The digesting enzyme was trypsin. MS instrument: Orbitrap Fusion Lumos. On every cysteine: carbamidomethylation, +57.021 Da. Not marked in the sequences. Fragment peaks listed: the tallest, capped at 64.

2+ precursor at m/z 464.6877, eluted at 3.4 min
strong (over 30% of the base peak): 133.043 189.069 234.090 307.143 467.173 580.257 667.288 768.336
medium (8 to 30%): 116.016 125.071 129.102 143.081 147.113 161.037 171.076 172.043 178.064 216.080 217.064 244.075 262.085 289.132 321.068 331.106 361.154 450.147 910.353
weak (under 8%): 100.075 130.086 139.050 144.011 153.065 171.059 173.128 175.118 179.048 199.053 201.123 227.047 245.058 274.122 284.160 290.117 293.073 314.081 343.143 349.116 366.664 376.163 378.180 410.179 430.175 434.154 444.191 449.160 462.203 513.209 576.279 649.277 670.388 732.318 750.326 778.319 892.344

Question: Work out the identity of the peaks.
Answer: 667.288 = y5, 467.173 = y3, 133.043 = a1, 307.143 = y2, 234.090 = a2, 768.336 = y6, 580.257 = y4, 321.068 = internal-CC, 331.106 = b3-H2O, 262.085 = b2, 129.102 = y1-H2O, 147.113 = y1, 289.132 = y2-H2O, 450.147 = y3-NH3, 361.154 = internal-SLC, 244.075 = b2-H2O, 173.128 = internal-SL-CO, 349.116 = b3, 449.160 = y3-H2O, 130.086 = y1-NH3, 293.073 = internal-CC-CO, 444.191 = b4-H2O, 750.326 = y6-H2O, 290.117 = y2-NH3, 274.122 = internal-LC, 201.123 = internal-SL, 343.143 = internal-SLC-H2O, 649.277 = y5-H2O, 462.203 = b4, 434.154 = internal-LCC

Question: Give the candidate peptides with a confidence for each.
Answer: CTSLCCK
Probability: 0.99